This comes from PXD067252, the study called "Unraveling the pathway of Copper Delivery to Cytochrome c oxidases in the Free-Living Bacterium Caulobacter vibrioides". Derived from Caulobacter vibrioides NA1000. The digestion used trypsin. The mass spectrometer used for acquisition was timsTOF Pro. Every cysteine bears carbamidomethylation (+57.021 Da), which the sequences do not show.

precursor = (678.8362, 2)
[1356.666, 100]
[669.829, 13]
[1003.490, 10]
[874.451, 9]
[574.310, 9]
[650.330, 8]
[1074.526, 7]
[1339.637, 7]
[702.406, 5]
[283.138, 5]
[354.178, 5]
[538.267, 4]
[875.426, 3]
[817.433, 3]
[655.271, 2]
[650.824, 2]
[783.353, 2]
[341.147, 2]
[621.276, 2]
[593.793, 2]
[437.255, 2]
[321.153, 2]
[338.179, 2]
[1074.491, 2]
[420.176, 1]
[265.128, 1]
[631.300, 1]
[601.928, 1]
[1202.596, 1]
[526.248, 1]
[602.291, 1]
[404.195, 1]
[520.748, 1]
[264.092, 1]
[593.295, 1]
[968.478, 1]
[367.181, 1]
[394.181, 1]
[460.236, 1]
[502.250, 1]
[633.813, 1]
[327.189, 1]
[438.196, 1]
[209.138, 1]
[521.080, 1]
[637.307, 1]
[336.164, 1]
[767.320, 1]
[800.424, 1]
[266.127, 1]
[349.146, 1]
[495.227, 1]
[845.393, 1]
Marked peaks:
* 338.179 = y2 +YR
* 437.255 = y3 +V
* 574.310 = y4 +H
* 702.406 = y5 +K
* 817.433 = y6 +D
* 874.451 = y7 +G
* 1003.490 = y8 +E
* 502.250 = y8++
* 1074.526 = y9 +A
* 1202.596 = y10 +Q
* 650.330 = y11++ +P
* 283.138 = b3 +GPQ
* 354.178 = b4 +A
* 655.271 = b7 +EGD
* 783.353 = b8 +K
* 321.153 = y2-NH3
* 593.295 = y10-NH3++
* 265.128 = b3-H2O
* 336.164 = b4-H2O
* 669.829 = precursor-H2O++
* 1356.666 = precursor
First choice: GPQAEGDKHVYR 0.99
Elemental formula: C58H89N19O19; Calculated monoisotopic mass: 1355.6582 Da; Share of listed intensity explained: 78%; Cleavages seen: 10 of 11; Measured neutral mass: 1355.658 Da; Order not shown by the fragments: Y11-R12